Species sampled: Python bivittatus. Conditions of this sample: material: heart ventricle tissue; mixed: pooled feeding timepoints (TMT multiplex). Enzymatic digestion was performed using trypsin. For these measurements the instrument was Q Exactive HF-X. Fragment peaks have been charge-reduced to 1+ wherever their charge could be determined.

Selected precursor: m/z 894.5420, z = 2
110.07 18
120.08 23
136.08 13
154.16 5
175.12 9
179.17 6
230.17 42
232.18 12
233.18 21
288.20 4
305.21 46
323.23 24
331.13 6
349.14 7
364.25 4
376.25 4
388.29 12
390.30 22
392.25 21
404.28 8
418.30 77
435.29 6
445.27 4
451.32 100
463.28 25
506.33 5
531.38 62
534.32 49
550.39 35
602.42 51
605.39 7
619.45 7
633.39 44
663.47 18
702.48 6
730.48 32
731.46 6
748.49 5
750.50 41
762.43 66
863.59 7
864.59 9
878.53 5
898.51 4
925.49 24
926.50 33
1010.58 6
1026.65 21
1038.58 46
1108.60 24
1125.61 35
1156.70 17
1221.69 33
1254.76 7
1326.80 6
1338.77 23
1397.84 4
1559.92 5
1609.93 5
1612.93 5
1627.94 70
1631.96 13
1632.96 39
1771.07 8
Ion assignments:
y1 +K(+304.21) 451.32
y2 +V 550.39
y3 +L 663.47
y4 +S 750.50
y5 +L 863.59
y6 +Y 1026.65
y8 +VE 1254.76
b1 +(+304.21)-S 392.25
b2 +A 463.28
b3 +A 534.32
b4 +V 633.39
b5 +E 762.43
b6 +Y 925.49
b7 +L 1038.58
b8 +S 1125.61
b2-H2O 445.27
a1 364.25
a2 435.29
a3 506.33
a4 605.39
a7 1010.58
Imm-Y 136.08
whole tag 305.21
Matches:
1. (+304.21)-SAAVEYLSLVK(+304.21) 0.99
Modifications: a TMTpro tag on the N-terminus and a TMTpro tag on K11
Chemical formula: C70[13C]14H140N14[15N]4O23
Calculated monoisotopic mass: 1787.0690 Da
Precursor mass error: +0.3 ppm
Share of listed intensity explained: 45%
Bond coverage: 10 of 10
Taxon: Python bivittatus
Order taken from the database: none